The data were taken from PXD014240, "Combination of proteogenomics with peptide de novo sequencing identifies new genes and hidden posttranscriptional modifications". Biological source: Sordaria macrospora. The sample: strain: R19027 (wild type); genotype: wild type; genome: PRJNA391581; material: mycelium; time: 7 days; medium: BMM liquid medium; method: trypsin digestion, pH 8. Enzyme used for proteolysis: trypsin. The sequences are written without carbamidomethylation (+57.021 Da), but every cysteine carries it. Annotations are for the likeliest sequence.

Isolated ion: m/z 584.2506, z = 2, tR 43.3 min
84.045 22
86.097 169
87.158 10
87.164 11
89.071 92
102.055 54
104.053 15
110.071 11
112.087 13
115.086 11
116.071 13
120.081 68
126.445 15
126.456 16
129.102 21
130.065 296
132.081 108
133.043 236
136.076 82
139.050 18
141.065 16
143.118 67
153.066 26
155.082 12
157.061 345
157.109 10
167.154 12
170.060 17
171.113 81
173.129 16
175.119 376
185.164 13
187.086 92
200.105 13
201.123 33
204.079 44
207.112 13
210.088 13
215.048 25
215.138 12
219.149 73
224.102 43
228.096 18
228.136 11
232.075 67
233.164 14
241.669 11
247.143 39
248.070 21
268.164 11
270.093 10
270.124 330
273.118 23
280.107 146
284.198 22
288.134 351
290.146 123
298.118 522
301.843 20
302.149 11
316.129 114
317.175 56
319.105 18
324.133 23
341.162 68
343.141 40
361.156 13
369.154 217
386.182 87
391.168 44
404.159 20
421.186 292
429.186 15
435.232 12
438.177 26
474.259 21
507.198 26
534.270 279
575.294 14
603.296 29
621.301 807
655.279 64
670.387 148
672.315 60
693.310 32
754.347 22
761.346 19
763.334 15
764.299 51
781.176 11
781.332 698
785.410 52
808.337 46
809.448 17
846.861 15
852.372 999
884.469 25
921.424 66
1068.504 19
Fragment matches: 175.119 [y1] | 290.146 [y2] | 421.186 [y3] | 534.270 [y4] | 621.301 [y5] | 781.332 [y6] | 391.168 [y6++] | 852.372 [y7] | 316.129 [b2] | 157.109 [y1-H2O] | 273.118 [y2-NH3] | 404.159 [y3-NH3] | 603.296 [y5-H2O] | 302.149 [y5-H2O++] | 764.299 [y6-NH3] | 298.118 [b2-H2O] | 369.154 [b3-H2O] | 102.055 [a1] | 288.134 [a2] | 173.129 [internal SL-CO] | 201.123 [internal SL] | 204.079 [internal AC-CO] | 232.075 [internal AC] | 248.070 [internal CS] | 319.105 [internal ACS] | 343.141 [internal CSL-H2O] | 361.156 [internal CSL] | 84.045 [immonium E-H2O] | 86.097 [immonium L/I] | 104.053 [immonium M] | 112.087 [immonium R-NH3] | 133.043 [immonium C(cam)]
Proposed peptide: EWACSLMDR (near certain)
Calculated monoisotopic mass: 1166.4849 Da
Bonds covered: 7 of 8
From protein: MEK2 (mek2, A0A8S8ZHY0)
Position in protein: 338-346
Protein's organism: Sordaria macrospora
Precursor neutral mass: 1166.487 Da
Stretches of unproven order: E1-W2